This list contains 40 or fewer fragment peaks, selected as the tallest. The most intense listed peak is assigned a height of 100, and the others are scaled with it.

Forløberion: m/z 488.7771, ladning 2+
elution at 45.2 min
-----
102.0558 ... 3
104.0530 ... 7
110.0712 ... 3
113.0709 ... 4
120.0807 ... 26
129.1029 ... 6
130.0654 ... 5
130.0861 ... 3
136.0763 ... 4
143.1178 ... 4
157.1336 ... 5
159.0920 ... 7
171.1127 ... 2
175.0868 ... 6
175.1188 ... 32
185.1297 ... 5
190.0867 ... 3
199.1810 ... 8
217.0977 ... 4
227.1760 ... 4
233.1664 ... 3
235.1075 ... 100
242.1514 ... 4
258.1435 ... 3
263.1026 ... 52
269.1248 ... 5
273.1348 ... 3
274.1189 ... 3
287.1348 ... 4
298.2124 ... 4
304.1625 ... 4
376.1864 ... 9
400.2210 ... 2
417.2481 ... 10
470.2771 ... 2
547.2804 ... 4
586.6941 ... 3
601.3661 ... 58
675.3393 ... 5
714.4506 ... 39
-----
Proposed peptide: DFLLALER
Match confidence: 98%
Mass error: +0.7 ppm
Precursor neutral mass: 975.540 Da
Order taken from the database: D1-F2, L4-A5
Peak identities:
235.1075 → a2
601.3661 → y5
263.1026 → b2
714.4506 → y6
175.1188 → y1
120.0807 → Imm-F
417.2481 → y3
376.1864 → b3
199.1810 → LL-CO internal
185.1297 → LA internal
157.1336 → LA-CO internal
298.2124 → LLA internal
227.1760 → LL internal
287.1348 → y2-NH3
304.1625 → y2
102.0558 → Imm-E
470.2771 → y4-H2O
400.2210 → y3-NH3

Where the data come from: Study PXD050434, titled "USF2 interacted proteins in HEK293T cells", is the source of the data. Biological source: Homo sapiens. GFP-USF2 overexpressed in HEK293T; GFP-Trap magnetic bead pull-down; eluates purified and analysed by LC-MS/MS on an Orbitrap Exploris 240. Recorded for this sample: strain: HEK293T; material: cells; genotype: overexpression of GFP-USF2; treatment: GFP-Trap pull-down (bait GFP-USF2); extract: GFP-Trap eluate. Digestion enzyme: trypsin. Measured on Orbitrap Exploris 240 (HCD).